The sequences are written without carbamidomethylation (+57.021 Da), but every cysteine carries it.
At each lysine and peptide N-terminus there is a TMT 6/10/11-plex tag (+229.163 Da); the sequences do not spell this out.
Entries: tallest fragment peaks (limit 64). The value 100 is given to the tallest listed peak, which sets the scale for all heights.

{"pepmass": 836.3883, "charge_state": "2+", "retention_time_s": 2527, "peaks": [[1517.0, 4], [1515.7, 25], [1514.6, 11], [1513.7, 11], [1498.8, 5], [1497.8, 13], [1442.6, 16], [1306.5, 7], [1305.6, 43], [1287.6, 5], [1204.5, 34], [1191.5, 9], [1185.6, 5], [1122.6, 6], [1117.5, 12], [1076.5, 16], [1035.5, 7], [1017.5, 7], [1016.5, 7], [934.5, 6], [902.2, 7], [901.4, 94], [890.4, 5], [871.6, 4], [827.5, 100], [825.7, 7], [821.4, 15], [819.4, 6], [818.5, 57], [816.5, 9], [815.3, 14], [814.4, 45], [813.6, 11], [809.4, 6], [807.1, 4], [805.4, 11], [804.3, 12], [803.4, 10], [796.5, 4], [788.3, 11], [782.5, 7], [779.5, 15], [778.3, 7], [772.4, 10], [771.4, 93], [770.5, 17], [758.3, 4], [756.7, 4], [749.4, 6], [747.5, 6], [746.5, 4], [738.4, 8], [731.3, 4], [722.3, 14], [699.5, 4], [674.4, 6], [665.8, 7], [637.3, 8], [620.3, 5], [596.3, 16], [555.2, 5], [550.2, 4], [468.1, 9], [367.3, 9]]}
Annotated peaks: 550.2 y5 | 637.3 y6 +S | 738.4 y7 +T | 901.4 y8 +Y | 1016.5 y9 +D | 1117.5 y10 +T | 1204.5 y11 +S | 1305.6 y12 +T | 367.3 b1 +H | 555.2 b3 +TS | 771.4 b5 +TD | 934.5 b6 +Y | 1035.5 b7 +T | 1122.6 b8 +S | 1497.8 b12 | 749.4 b12++ | 620.3 y6-NH3 | 1287.6 y12-H2O | 1017.5 b7-H2O | 1191.5 b9-H2O | 468.1 b2 or b6++ | 827.5 precursor-H2O++ | 772.4 b5 13C | 902.2 y8 13C | 1306.5 y12 13C | 1498.8 b12 13C
Proposed sequence: HTSTDYTSSSSNR
Chance of being right: 0.99
Other contenders: none
Modifications: only the fixed ones
Formula: C64[13C]4H107N20[15N]O28
Calculated monoisotopic mass: 1670.7699 Da
Precursor mass error: -4.7 ppm
Intensity explained: 55%
Bond coverage: 9 of 12
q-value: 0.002
Protein: Complement component C7 (C7, A0ABK0M8W6)
Neutral mass: 1670.762 Da
Residues the ladder does not order: S9-N12

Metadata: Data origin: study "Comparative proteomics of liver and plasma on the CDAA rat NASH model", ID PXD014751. The sample derives from Rattus norvegicus. Recorded for this sample: strain: Han Wistar (RjHan:WI); time: 12 weeks on diet; diet: CDAA and CSAA animals mixed in one TMT plex. Proteins were proteolysed with trypsin. Setup: Orbitrap Fusion Lumos, CID. Fragment tolerance: 0.5 m/z.